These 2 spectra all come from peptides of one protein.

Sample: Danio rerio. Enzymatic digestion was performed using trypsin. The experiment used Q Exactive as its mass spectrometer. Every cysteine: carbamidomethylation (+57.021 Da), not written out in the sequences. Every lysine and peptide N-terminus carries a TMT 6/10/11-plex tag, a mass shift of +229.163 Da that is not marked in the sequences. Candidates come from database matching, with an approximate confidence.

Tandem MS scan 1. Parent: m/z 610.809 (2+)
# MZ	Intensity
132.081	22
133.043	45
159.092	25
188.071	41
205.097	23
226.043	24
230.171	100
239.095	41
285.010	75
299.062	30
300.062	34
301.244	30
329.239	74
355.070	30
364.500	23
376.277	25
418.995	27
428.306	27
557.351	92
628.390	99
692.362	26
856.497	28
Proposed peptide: VVEAVECW
Probability correct: 99%
Peaks accounted for: tag ion 230.171 | b4 628.390 | b3 557.351 | b1 329.239 | imm(C(cam)) 133.043 | a1 301.244 | b6 856.497 | b2 428.306 | imm(W) 159.092 | y1 205.097

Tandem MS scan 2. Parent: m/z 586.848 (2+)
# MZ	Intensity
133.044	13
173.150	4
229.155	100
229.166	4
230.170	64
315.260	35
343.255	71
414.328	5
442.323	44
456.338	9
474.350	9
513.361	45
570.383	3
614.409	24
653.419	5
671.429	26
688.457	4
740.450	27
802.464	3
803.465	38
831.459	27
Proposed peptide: IVATGCIPL
Probability correct: 99%
Peaks accounted for: y2 229.155 | b1 343.255 | tag ion 230.170 | b3 513.361 | b2 442.323 | a6 803.465 | a1 315.260 | b6 831.459 | b5 671.429 | b4 614.409 | imm(C(cam)) 133.044 | b5-18 653.419 | a2 414.328

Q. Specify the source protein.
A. Agmatinase, mitochondrial (agmat, Q08C97).

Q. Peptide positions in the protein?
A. IVATGCIPL (162-170), VVEAVECW (258-265).

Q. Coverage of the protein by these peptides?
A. 17 of 366 residues; coverage 5%.